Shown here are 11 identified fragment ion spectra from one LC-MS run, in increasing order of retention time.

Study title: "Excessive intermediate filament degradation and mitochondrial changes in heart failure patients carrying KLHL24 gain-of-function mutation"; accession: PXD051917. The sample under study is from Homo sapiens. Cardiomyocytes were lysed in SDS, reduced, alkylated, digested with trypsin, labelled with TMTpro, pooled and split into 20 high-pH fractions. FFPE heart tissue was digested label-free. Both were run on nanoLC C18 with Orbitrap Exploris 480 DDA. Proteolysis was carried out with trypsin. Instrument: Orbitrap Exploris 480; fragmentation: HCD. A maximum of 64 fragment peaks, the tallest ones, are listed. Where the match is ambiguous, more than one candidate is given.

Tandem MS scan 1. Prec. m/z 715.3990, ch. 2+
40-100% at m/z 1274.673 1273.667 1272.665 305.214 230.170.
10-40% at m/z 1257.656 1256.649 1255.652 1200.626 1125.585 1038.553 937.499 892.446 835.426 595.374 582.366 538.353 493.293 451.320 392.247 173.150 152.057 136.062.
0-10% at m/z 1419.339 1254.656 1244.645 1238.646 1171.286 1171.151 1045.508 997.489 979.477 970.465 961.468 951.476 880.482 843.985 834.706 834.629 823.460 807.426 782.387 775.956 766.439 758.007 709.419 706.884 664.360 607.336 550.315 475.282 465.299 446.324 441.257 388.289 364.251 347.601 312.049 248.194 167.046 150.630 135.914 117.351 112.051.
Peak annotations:
y1 +K[+304.2071]	451.320
y2 +S	538.353
y3 +G	595.374
y4 +N	709.419
y5 +G	766.439
y6 +G	823.460
y7 +G	880.482
y8 +G	937.499
y9 +T	1038.553
b1 +[+304.2071]-S	392.247
b2 +T	493.293
b3 +G	550.315
b4 +G	607.336
b5 +G	664.360
b7 +GN	835.426
b8 +G	892.446
b9 +S	979.477
b2-H2O	475.282
b9-H2O	961.468
a1	364.251
a2	465.299
a7	807.426
a9	951.476
p-NH3 2+	706.884
cleaved tag	305.214
Proposed sequence: [+304.2071]-STGGGGNGSK[+304.2071] - 0.99

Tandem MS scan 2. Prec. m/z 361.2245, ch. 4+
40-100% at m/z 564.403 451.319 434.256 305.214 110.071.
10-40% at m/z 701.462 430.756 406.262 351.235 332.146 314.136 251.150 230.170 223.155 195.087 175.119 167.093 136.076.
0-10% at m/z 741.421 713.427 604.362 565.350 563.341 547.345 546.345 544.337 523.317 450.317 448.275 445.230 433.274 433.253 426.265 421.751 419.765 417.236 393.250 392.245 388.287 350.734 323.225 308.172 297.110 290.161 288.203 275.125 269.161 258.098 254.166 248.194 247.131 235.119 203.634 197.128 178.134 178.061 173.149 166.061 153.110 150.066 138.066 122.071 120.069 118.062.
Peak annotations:
y1 +K[+304.2071]	451.319
y2 +L	564.403
y3 +H	701.462
y3 2+	351.235
y4 2+ +H	419.765
y5 2+ +G	448.275
b1 +[+304.2071]-E	434.256
b2 +I	547.345
b3 +G	604.362
b4 +H	741.421
a1	406.262
a4	713.427
int. GH-CO	167.093
int. GH	195.087
int. HL-CO	223.155
int. HH-CO	247.131
int. HL	251.150
int. HH	275.125
int. IGH	308.172
int. GHH	332.146
int. IGHH	445.230
imm(H)	110.071
cleaved tag	305.214
Proposed sequence: [+304.2071]-EIGHHLK[+304.2071] - 0.99

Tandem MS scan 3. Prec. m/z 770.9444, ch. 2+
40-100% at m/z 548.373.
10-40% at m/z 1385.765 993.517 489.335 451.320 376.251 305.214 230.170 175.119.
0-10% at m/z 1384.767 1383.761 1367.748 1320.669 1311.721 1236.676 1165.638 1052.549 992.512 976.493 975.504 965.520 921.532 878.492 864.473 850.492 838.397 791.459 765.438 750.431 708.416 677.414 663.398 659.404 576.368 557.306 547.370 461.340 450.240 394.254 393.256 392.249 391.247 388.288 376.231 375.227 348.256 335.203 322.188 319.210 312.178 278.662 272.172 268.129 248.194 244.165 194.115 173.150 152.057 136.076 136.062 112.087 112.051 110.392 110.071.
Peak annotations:
y1 +K[+304.2071]	451.320
y2 +P	548.373
y3 +D	663.398
y4 +S	750.431
y5 +N	864.473
y6 +T	965.520
y7 +S	1052.549
y8 +L	1165.638
b1 +[+304.2071]-A	376.251
b2 +L	489.335
b3 +S	576.368
b4 +T	677.414
b5 +N	791.459
b6 +S	878.492
b7 +D	993.517
b4-H2O	659.404
b7-H2O	975.504
b7-NH3	976.493
a1	348.256
a2	461.340
a6	850.492
cleaved tag	305.214
Proposed sequence: [+304.2071]-ALSTNSDPK[+304.2071] - 0.99

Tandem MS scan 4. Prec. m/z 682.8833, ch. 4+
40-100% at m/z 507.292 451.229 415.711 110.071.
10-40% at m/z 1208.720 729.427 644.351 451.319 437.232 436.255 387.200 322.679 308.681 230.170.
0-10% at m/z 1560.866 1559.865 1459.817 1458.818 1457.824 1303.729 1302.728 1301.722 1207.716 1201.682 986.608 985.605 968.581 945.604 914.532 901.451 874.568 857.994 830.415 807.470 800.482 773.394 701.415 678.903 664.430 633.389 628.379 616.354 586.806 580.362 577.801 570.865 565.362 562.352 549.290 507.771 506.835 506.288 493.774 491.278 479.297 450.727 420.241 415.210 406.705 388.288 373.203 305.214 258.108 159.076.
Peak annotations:
y1 +K[+304.2071]	451.319
y2 +E	580.362
y3 2+ +K[+304.2071]	506.835
y4 2+ +Q	570.865
y5 2+ +D	628.379
y6 2+ +T	678.903
y7 2+ +T	729.427
y9 2+ +GV	807.470
y10 2+ +T	857.994
y11 2+ +L	914.532
b1 +[+304.2071]-M	436.255
b2 +A	507.292
b3 +H	644.351
b3 2+	322.679
b4 +E	773.394
b4 2+	387.200
b5 +G	830.415
b5 2+	415.711
b6 +A	901.451
b6 2+	451.229
b7 2+ +L	507.771
b9 2+ +TG	586.806
y2-H2O	562.352
b5-H2O 2+	406.705
b8-H2O 2+	549.290
b9-H2O 2+	577.801
a2	479.297
a3	616.354
int. TG	159.076
int. EGA	258.108
imm(H)	110.071
cleaved tag	305.214
Proposed sequence: [+304.2071]-MAHEGALTGVTTDQK[+304.2071]EK[+304.2071] - 0.99
Further peaks fit a co-eluting peptide: [+304.2071]-DAPIVNK[+304.2071]/2 at m/z 682.92, with b2 491.278, y2 565.362, y3 664.430, b4 701.415, b5 800.482, y5 874.568, y6 945.604

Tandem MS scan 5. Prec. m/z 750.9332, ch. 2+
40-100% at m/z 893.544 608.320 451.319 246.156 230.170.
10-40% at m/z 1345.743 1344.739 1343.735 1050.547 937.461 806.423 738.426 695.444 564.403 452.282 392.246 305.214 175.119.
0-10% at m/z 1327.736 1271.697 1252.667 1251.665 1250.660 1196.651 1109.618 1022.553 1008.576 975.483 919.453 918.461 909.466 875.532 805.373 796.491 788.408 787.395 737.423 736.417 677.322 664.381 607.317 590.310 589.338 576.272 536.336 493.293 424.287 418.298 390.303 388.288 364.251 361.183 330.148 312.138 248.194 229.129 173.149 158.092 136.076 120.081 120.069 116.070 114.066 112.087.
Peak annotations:
y1 +K[+304.2071]	451.319
y2 +I	564.403
y3 +M	695.444
y4 +T	796.491
y5 +P	893.544
y6 +D	1008.576
y7 +T	1109.618
b1 +[+304.2071]-S	392.246
b2 +T	493.293
b3 +D	608.320
b5 +PT	806.423
b6 +M	937.461
b7 +I	1050.547
y5-H2O	875.532
b3-H2O	590.310
b5-H2O	788.408
b6-H2O	919.453
a1	364.251
a6	909.466
a7	1022.553
int. PTM-H2O	312.138
int. PTM	330.148
cleaved tag	305.214
Proposed sequence: [+304.2071]-STDPTMIK[+304.2071] - 0.99

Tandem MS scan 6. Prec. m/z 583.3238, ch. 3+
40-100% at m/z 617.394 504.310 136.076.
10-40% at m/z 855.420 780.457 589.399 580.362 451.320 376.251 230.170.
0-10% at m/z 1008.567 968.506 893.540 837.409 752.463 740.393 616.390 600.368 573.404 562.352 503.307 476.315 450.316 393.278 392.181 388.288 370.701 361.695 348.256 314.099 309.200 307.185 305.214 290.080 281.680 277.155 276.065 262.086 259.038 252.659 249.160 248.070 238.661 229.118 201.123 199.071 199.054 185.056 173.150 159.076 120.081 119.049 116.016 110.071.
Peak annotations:
y1 +K[+304.2071]	451.320
y2 +E	580.362
y3 +C[+57.0215]	740.393
y3 2+	370.701
y4 +D	855.420
y5 +I	968.506
b1 +[+304.2071]-A	376.251
b2 +Q	504.310
b3 +L	617.394
b4 +Y	780.457
b5 +I	893.540
b6 +D	1008.567
y2-H2O	562.352
y2-H2O 2+	281.680
y3-H2O 2+	361.695
y4-H2O	837.409
b3-NH3	600.368
a1	348.256
a2	476.315
a3	589.399
a4	752.463
int. ID-CO	201.123
int. ID	229.118
int. DC[+57.0215]-CO	248.070
int. LY-CO	249.160
int. C[+57.0215]E-CO	262.086
int. DC[+57.0215]	276.065
int. LY	277.155
int. C[+57.0215]E	290.080
int. YID	392.181
imm(Y)	136.076
cleaved tag	305.214
Proposed sequence: [+304.2071]-AQLYIDC[+57.0215]EK[+304.2071] - 0.99

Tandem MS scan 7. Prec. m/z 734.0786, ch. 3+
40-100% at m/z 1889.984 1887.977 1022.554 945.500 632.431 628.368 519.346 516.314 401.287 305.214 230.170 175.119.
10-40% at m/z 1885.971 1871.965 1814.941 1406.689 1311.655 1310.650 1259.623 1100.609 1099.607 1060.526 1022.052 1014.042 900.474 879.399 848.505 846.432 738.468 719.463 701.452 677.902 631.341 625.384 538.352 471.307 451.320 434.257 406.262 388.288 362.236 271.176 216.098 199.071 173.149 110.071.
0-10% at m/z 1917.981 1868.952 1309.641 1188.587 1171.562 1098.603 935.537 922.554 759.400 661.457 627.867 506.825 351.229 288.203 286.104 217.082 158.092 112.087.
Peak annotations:
y1 +R	175.119
y2 +I	288.203
y3 +L	401.287
y4 +D	516.314
y5 +D	631.341
y6 +Q	759.400
y7 +S	846.432
y8 +V	945.500
y9 +D	1060.526
y10 +Q	1188.587
y11 +A	1259.623
y12 +F	1406.689
b1 +[+304.2071]-G	362.236
b3 2+ +K[+304.2071]F	471.307
b4 2+ +A	506.825
b6 2+ +QD	628.368
b7 2+ +V	677.902
b11 2+	900.474
y1-NH3	158.092
y2-NH3	271.176
y10-NH3	1171.562
p 2+	1100.609
imm(R-NH3)	112.087
cleaved tag	305.214
Proposed sequence: [+304.2071]-GK[+304.2071]FAQDVSQDDLIR - 0.99

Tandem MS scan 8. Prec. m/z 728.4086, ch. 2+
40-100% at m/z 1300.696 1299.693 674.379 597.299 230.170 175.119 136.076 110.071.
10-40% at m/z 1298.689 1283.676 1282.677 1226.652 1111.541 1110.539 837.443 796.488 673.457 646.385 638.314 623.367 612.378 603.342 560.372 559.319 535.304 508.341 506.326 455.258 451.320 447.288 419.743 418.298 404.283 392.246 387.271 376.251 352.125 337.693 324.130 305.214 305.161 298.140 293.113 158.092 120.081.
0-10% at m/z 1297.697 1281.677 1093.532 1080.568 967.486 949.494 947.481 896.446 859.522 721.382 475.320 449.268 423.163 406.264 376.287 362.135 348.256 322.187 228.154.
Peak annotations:
y1 +R	175.119
y2 +F	322.187
y5 +SST	597.299
y8 +IAD	896.446
y10 +AI	1080.568
b1 +[+304.2071]-A	376.251
b2 +A	447.288
b3 +I	560.372
b4 +I	673.457
b6 +AD	859.522
y1-NH3	158.092
y2-NH3	305.161
a1	348.256
imm(F)	120.081
cleaved tag	305.214
Proposed sequence: [+304.2071]-AAIIADSSTFR - 0.99

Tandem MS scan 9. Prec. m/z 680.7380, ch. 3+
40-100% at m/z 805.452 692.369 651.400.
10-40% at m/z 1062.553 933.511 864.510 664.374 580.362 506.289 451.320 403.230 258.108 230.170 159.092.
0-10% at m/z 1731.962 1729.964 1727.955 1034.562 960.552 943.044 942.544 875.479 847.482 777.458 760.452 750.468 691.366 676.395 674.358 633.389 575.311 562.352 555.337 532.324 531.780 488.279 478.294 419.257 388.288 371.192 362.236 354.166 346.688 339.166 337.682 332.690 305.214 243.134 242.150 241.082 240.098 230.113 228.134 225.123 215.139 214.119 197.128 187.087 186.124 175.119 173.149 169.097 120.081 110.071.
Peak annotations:
y1 +R	175.119
y4 +FPI	532.324
y8	960.552
y8-H2O	942.544
imm(F)	120.081
cleaved tag	305.214
Proposed sequence: [+304.2071]-DK[+304.2071]LDTVVEFPIR - 0.90
Further peaks fit a co-eluting peptide: [+304.2071]-GGSWIQEINVAEK[+304.2071]/3 at m/z 680.39, with b2 419.257, y1 451.320, b3 506.289, y2 580.362, y3 651.400, b4 692.369, y4 750.468, b5 805.452, y5 864.510, b6 933.511, b7 1062.553

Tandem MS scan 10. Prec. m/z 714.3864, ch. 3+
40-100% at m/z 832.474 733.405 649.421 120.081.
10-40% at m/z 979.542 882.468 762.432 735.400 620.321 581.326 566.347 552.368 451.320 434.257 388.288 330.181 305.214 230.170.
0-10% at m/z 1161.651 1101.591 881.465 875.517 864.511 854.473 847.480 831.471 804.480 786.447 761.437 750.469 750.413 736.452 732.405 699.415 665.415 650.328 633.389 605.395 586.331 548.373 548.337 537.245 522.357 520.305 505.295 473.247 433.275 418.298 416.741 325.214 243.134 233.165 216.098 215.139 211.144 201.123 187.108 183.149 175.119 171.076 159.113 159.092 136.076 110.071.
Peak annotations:
y1 +R	175.119
y4 +QM[+15.9949]S	537.245
y5 +L	650.328
b1 +[+304.2071]-Q	433.275
b2 +S	520.305
b3 +L	633.389
b4 +E	762.432
b5 +L	875.517
y4-CH4SO	473.247
y5-CH4SO	586.331
y6-CH4SO	699.415
y7-CH4SO	786.447
y10-CH4SO	1101.591
a3	605.395
cleaved tag	305.214
Proposed sequence: [+304.2071]-QSLELTSDLSILQM[+15.9949]SR - 0.90
Further peaks fit a co-eluting peptide: [+304.2071]-EADLVFISVNTPTK[+304.2071]/3 at m/z 714.75, with y1 451.320, b2 505.295, y2 552.368, b3 620.321, y3 649.421, b4 733.405, y4 750.469, b5 832.474, y5 864.511, b6 979.542

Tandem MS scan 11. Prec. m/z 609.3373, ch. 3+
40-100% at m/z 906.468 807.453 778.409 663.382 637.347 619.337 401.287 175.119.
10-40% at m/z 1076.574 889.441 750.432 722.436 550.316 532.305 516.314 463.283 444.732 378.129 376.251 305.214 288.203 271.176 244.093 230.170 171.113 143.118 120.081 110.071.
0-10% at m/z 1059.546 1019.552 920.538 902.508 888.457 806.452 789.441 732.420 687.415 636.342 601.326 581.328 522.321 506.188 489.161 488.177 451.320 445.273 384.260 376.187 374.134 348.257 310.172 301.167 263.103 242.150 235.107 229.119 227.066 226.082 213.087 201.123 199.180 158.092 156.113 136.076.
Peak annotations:
y1 +R	175.119
y2 +L	288.203
y3 +L	401.287
y4 +D	516.314
y5 +F	663.382
y6 +D	778.409
y7 +Q	906.468
y8 +L	1019.552
y9 +G	1076.574
b1 +[+304.2071]-A	376.251
b2 +S	463.283
b3 +S	550.316
b4 +S	637.347
b5 +L	750.432
b6 +G	807.453
b7 +L	920.538
y1-NH3	158.092
y2-NH3	271.176
y3-NH3	384.260
y7-H2O	888.457
y7-NH3	889.441
y7-H2O 2+	444.732
y9-NH3	1059.546
b2-H2O	445.273
b3-H2O	532.305
b4-H2O	619.337
b5-H2O	732.420
b6-H2O	789.441
a1	348.257
a3	522.321
a5	722.436
int. LG-CO	143.118
int. LG	171.113
int. SL	201.123
int. DL	229.119
int. DF-CO	235.107
int. LQ	242.150
int. QD	244.093
int. DF	263.103
int. FDL	376.187
int. DFD	378.129
int. QDFD	506.188
imm(F)	120.081
cleaved tag	305.214
Proposed sequence: [+304.2071]-ASSSLGLQDFDLLR - 0.99